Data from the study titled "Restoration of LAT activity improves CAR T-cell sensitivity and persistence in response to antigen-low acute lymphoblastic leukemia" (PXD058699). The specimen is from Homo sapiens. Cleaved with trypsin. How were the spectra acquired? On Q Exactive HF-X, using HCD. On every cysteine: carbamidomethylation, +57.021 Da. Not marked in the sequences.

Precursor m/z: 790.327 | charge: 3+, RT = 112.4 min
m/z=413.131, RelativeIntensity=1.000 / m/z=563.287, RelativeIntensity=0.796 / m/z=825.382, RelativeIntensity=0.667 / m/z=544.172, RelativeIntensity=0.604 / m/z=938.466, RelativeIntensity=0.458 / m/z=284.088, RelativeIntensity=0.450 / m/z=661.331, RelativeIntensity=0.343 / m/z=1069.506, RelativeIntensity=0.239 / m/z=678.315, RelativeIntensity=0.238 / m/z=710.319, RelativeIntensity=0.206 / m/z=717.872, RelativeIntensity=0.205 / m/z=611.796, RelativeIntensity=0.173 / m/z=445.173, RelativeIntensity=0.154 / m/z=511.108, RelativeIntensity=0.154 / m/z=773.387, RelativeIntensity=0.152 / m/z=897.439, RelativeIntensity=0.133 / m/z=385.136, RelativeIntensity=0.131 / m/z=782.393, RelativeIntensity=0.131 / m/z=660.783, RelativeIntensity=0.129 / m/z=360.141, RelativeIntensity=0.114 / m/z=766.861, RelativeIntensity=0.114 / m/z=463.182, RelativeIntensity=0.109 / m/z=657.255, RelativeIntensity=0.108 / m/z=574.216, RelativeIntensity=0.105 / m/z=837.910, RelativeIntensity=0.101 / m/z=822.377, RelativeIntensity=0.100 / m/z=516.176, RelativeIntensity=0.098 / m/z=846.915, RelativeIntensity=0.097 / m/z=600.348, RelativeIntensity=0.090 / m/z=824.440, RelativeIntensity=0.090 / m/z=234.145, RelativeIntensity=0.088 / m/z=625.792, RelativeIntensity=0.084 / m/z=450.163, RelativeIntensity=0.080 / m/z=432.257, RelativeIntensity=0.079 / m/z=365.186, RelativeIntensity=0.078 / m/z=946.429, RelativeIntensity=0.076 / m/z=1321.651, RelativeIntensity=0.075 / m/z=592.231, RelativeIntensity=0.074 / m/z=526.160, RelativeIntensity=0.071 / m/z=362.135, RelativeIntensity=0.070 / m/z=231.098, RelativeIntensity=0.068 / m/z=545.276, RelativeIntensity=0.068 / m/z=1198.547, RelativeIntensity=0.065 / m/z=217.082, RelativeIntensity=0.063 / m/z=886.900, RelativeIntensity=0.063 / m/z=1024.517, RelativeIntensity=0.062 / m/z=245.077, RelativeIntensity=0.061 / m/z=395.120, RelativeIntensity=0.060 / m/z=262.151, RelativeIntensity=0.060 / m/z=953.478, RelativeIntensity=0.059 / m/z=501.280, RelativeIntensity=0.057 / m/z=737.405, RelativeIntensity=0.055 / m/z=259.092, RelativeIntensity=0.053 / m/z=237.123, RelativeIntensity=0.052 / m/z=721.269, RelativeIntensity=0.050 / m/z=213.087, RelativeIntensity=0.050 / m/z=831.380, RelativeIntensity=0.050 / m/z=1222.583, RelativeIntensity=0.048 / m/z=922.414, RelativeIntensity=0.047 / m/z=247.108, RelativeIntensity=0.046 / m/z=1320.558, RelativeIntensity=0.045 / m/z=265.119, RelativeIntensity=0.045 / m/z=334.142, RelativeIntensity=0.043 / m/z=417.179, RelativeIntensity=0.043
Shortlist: {"ESYTEEIVS[+79.9663]EAESHVS[+79.9663]GISR": "very high"}
Intensity explained: 17%; Bond coverage: 4 of 19; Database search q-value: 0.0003; Protein match: Deoxynucleotidyltransferase terminal-interacting protein 2 (DNTTIP2, Q5QJE6); Residues: 133-152; Observed mass: 2367.959 Da; Order not fixed by the main ion series: E1-S2, Y3-E12, S13-S16, G17-I18, S19-R20
Fragment assignments:
262.151 → y2
432.257 → y4
922.414 → y8
217.082 → b2
501.280 → y5-98
600.348 → y6-98
737.405 → y7-98
824.440 → y8-98
953.478 → y9-98
1024.517 → y10-98
1320.558 → y12-98
660.783 → y12-98^2+
710.319 → y13-98^2+
766.861 → y14-98^2+
831.380 → y15-98^2+
946.429 → y17-98^2+
362.135 → b3-18
463.182 → b4-18
592.231 → b5-18
721.269 → b6-18